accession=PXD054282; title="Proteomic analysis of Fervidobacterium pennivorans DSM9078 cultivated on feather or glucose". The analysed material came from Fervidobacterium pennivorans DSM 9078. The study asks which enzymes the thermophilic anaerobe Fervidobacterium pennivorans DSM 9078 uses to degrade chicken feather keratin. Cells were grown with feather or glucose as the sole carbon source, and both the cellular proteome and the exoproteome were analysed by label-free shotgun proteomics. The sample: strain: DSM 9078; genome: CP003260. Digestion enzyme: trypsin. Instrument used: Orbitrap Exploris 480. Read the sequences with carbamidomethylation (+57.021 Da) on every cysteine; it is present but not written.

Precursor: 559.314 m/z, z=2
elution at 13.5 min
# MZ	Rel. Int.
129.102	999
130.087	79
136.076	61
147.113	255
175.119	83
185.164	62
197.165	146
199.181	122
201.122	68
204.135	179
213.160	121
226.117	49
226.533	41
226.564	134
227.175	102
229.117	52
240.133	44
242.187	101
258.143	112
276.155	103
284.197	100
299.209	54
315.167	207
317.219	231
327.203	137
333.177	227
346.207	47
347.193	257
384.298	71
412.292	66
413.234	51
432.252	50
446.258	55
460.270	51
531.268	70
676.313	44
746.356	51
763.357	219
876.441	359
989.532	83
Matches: {"KIISSQDAQK": "high, 99%"}
Mods: none
Chemical formula: C47H84N14O17
Calculated mass: 1116.6139 Da
Intensity explained: 42%
Backbone bonds with an ion: 5 of 9
Source protein: ABC-type dipeptide transport system, periplasmic component (Ferpe_1837, H9UEE5)
Observed mass: 1116.613 Da
Cleavage: one end was not made by the enzyme
Order not fixed by the main ion series: S4-D7, A8-Q9
Interpreted peaks:
147.11  y1
346.21  y3
763.36  y7
876.44  y8
989.53  y9
242.19  b2
129.10  y1-H2O
130.09  y1-NH3
258.14  y2-NH3